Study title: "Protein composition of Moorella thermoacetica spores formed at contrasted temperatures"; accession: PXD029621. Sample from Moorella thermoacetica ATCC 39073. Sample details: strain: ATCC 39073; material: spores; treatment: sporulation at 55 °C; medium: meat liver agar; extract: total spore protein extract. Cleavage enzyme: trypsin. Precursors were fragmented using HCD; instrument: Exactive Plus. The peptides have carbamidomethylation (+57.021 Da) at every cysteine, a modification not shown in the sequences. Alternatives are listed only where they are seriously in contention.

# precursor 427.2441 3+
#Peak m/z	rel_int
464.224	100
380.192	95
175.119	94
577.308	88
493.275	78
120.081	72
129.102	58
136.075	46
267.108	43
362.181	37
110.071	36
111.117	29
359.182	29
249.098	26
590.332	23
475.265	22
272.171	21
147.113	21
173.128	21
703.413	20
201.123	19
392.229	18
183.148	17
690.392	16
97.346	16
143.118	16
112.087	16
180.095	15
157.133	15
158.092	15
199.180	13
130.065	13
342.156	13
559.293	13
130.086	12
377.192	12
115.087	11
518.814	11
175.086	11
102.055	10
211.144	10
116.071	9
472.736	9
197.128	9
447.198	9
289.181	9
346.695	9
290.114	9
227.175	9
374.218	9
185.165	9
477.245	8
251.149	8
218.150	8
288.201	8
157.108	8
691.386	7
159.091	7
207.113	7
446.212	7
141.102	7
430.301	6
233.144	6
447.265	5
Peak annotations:
y1	175.119
y2	377.192
y3	464.224
y4	577.308
y5	690.392
b2	267.108
b3	380.192
b4	493.275
b5	590.332
b6	703.413
y1-H2O	157.108
y1-NH3	158.092
y2-H2O	359.182
y3-H2O	446.212
y3-NH3	447.198
y4-H2O	559.293
b2-H2O	249.098
b3-H2O	362.181
b4-H2O	475.265
a1	102.055
int(LS-CO)	173.128
int(LP-CO)	183.148
int(LL-CO)	199.180
int(LS)	201.123
int(LP)	211.144
int(LL)	227.175
int(HL)	251.149
int(SW(+15.99))	290.114
immonium H	110.071
immonium R-NH3	112.087
immonium W	159.091
Candidate: EHLLPLLSW(+15.99)R (0.90)
Modifications: oxidation on W9
Chemical formula: C60H94N16O15
Monoisotopic mass: 1278.7085 Da
Precursor error: +1.6 ppm
Backbone bonds with an ion: 8 of 9
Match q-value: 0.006